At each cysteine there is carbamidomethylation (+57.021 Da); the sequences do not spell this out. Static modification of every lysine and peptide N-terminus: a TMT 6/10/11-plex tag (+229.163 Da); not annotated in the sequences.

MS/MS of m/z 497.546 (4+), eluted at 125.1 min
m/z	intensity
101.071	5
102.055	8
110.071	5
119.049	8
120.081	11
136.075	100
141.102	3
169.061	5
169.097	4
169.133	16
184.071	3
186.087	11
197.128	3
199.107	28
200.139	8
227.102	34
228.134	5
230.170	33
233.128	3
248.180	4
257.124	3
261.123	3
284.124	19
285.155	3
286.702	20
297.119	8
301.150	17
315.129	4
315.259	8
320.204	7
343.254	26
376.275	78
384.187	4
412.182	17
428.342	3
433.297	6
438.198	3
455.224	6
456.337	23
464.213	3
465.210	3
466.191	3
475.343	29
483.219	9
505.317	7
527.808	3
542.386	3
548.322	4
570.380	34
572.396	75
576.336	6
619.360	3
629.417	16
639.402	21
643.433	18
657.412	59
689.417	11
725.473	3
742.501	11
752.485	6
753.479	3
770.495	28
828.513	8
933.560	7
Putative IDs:
#1 LINSLYPEGQAPVK	99%
PTMs: only the fixed ones; Calculated monoisotopic mass: 1986.1556 Da; Bonds covered: 11 of 13; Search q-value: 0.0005; Protein: Transgelin-2 (Tagln2, Q9WVA4); Protein positions: 65-78; Observed mass: 1986.155 Da
Interpreted peaks: imm(Y) at 136.075, y1 at 376.275, y3 at 572.396, b4 at 657.412, internal PE at 227.102, b3 at 570.380, tag ion at 230.170, y2 at 475.343, b5 at 770.495, internal PE-CO at 199.107, b1 at 343.254, b2 at 456.337, b4-H2O at 639.402, y3++ at 286.702, internal PEG at 284.124, y4 at 643.433, internal PEGQ at 412.182, internal PV-CO at 169.133, a4 at 629.417, a5 at 742.501, internal GQ at 186.087, internal PEGQA at 483.219, imm(E) at 102.055, a1 at 315.259, y6 at 828.513, internal EGQ-H2O at 297.119, internal IN-CO at 200.139, b6 at 933.560, b5-H2O at 752.485, imm(Q) at 101.071, internal IN at 228.134, internal EGQ at 315.129, internal AP at 169.097, internal YP-CO at 233.128, internal PV at 197.128, internal AP-CO at 141.102, internal GQA at 257.124, a2 at 428.342, internal YP at 261.123, a3 at 542.386, y8++ at 527.808

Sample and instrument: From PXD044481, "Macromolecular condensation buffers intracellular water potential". The sample analysed here came from Mus musculus. Experimental condition: material: primary lung fibroblasts; tmt channels: control, hypoosmotic, hyperosmotic, low temperature, high temperature (duplicates) mixed in one run. Digestion: trypsin. Acquisition: HCD on Q Exactive.